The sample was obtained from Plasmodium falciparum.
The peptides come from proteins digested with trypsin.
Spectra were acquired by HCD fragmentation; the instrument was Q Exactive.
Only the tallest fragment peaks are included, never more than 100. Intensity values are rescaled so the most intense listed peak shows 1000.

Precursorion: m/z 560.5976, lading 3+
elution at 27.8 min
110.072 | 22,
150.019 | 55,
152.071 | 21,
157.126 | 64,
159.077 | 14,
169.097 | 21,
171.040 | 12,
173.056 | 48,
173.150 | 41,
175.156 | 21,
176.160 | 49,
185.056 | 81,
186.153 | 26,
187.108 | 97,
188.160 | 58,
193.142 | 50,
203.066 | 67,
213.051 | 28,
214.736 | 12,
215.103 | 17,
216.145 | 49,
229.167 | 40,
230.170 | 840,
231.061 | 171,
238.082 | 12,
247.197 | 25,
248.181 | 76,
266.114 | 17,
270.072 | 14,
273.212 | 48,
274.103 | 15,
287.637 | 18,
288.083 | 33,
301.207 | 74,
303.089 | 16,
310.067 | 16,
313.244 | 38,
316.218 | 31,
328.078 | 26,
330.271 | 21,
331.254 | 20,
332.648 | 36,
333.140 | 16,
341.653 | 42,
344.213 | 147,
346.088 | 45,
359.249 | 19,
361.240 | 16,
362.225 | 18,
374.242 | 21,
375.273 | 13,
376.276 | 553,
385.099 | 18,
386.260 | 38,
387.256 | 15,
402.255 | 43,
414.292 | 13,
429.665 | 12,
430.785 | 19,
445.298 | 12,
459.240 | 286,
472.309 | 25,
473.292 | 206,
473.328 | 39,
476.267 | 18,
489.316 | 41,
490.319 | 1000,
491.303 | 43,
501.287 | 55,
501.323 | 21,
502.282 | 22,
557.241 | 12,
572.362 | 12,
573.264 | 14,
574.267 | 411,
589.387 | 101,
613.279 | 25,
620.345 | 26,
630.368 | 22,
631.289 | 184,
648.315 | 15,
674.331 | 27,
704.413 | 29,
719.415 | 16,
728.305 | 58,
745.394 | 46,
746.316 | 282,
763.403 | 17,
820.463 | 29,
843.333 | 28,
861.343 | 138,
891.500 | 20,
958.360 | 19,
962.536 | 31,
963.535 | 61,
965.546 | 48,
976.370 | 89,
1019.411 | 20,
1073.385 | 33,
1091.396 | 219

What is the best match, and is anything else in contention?
[TMT6plex]-NDDGDDDDVNK[TMT6plex] (confident)

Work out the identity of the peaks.
ion	m/z
int(DG)	173.056
int(DV-CO)	187.108
int(DD-CO)	203.066
int(DV)	215.103
intact tag	230.170
int(DD)	231.061
int(DDG)	288.083
a1	316.218
b1	344.213
int(DDD)	346.088
y1-NH3	359.249
y1	376.276
b2	459.240
y2-H2O	472.309
y2-NH3	473.292
y2	490.319
b3-NH3	557.241
y3-NH3	572.362
b3	574.267
y3	589.387
b4-H2O	613.279
b4	631.289
y4	704.413
b5-H2O	728.305
b5	746.316
b6-H2O	843.333
b6	861.343
b7-H2O	958.360
b7	976.370
b8-H2O	1073.385
b8	1091.396

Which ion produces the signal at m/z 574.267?
m/z 574.267 = b3; the first 3 residues (NDD), charge 1+.